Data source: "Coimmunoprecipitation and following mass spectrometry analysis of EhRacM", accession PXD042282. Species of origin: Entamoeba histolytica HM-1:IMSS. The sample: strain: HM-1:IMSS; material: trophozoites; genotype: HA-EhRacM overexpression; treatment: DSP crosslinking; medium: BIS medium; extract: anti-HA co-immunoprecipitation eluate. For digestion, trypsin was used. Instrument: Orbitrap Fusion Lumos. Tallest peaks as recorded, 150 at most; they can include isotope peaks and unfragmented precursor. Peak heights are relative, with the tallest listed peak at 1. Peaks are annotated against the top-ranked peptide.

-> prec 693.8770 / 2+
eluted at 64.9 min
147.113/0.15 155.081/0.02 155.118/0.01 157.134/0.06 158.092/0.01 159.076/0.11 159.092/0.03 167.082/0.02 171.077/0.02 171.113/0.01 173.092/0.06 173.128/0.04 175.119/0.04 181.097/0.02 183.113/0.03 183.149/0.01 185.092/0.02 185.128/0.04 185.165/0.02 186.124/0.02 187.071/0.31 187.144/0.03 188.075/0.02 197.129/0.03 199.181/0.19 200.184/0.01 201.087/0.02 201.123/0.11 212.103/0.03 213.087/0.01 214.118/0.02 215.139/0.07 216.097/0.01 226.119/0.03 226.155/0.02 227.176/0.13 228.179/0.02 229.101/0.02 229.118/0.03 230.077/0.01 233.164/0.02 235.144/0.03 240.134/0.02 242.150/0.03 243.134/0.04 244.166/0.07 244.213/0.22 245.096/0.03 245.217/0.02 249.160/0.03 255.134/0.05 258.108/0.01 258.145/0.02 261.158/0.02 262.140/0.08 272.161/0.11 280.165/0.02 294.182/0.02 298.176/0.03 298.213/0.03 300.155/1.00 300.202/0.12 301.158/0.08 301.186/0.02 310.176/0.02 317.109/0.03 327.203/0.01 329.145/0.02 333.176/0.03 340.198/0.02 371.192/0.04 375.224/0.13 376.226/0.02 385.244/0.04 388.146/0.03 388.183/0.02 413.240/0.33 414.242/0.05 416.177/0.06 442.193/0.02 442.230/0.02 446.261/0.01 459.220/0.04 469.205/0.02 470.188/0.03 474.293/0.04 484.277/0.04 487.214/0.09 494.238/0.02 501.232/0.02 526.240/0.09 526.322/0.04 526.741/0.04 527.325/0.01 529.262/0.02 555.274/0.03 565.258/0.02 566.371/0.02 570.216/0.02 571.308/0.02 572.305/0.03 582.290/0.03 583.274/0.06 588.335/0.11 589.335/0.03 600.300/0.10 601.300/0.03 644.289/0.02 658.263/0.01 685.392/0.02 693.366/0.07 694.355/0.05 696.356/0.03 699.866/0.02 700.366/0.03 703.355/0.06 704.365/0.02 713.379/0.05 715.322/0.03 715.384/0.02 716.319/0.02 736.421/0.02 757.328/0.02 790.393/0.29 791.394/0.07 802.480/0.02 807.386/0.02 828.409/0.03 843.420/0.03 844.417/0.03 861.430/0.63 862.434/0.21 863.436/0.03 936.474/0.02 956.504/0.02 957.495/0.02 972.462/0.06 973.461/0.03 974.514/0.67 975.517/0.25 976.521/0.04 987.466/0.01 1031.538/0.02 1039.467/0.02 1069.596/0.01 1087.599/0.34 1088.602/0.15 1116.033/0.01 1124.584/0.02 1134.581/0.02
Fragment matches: 147.113 (y1); 262.140 (y2); 375.224 (y3); 474.293 (y4); 588.335 (y5); 703.355 (y6); 790.393 (y7); 861.430 (y8); 974.514 (y9); 1087.599 (y10); 187.071 (b2); 300.155 (b3); 413.240 (b4); 526.322 (b5); 571.308 (y5-NH3); 843.420 (y8-H2O); 956.504 (y9-H2O); 957.495 (y9-NH3); 1069.596 (y10-H2O); 159.076 (a2); 272.161 (a3); 385.244 (a4); 157.134 (AI-CO internal); 185.128 (AI internal); 186.124 (NV-CO internal); 199.181 (II-CO internal); 201.123 (LD-CO internal); 214.118 (NV internal); 227.176 (II internal); 229.118 (LD internal); 230.077 (DN internal); 298.213 (AII internal); 317.109 (SDN internal); 327.203 (NVL internal); 329.145 (DNV internal); 388.146 (ASDN internal); 416.177 (SDNV internal); 442.230 (DNVL internal); 188.075 (b2+i); 200.184 (II-CO internal+i); 228.179 (II internal+i); 301.158 (b3+i); 376.226 (y3+i); 414.242 (b4+i); 527.325 (b5+i); 589.335 (y5+i); 704.365 (y6+i); 791.394 (y7+i); 844.417 (y8-H2O+i); 862.434 (y8+i); 863.436 (y8+2i); 975.517 (y9+i); 976.521 (y9+2i); 1088.602 (y10+i)
First choice: DAIIIASDNVLDK
Match confidence: almost certain
Next best: none in contention
PTMs: none
Chemical formula: C60H103N15O22
Precursor error: -0.5 ppm
Matched intensity: 68%
Cleavages seen: 11 of 12
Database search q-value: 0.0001
Observed mass: 1385.739 Da
Order not fixed by the main ion series: D1-A2